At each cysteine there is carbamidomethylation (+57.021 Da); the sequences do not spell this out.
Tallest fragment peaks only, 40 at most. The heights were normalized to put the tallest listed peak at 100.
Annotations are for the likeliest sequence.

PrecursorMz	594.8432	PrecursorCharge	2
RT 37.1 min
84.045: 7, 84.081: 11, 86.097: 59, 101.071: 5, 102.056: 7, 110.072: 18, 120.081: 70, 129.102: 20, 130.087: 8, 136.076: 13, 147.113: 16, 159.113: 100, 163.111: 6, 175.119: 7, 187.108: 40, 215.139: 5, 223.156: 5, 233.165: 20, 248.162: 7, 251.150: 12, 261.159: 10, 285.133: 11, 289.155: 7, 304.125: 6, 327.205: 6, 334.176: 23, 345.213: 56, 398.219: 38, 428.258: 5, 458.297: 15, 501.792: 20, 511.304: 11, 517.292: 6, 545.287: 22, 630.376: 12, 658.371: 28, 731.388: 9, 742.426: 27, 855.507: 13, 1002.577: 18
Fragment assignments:
y1 +K	147.113
y2 +T	248.162
y3 +P	345.213
y4 +I	458.297
y6 +FH	742.426
y7 +L	855.507
y7 2+	428.258
y8 +F	1002.577
y8 2+	501.792
b2 +SV	187.108
b3 +F	334.176
b6 +LFH	731.388
y1-H2O	129.102
y1-NH3	130.087
y3-H2O	327.205
a2	159.113
int HI-CO	223.156
int FL-CO	233.165
int HI	251.150
int FL	261.159
int FH	285.133
int LFH	398.219
int LFHI	511.304
int FLFH	545.287
immonium K-NH3	84.081
immonium L/I	86.097
immonium H	110.072
immonium F	120.081
Shortlist:
#1 SVFLFHIPTK, probability 99%
PTMs: none
Formula: C59H89N13O13
Theoretical neutral mass: 1187.6703 Da
Bonds covered: 7 of 9
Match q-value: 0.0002
Order taken from the database: S1-V2, F5-H6

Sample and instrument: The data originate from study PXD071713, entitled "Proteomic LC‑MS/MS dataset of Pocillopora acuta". The sample analysed here came from Pocillopora acuta. Experimental condition: material: whole larvae (pool of 10); time: stage 4 settler. Digested with trypsin. Instrument: Q Exactive HF, HCD.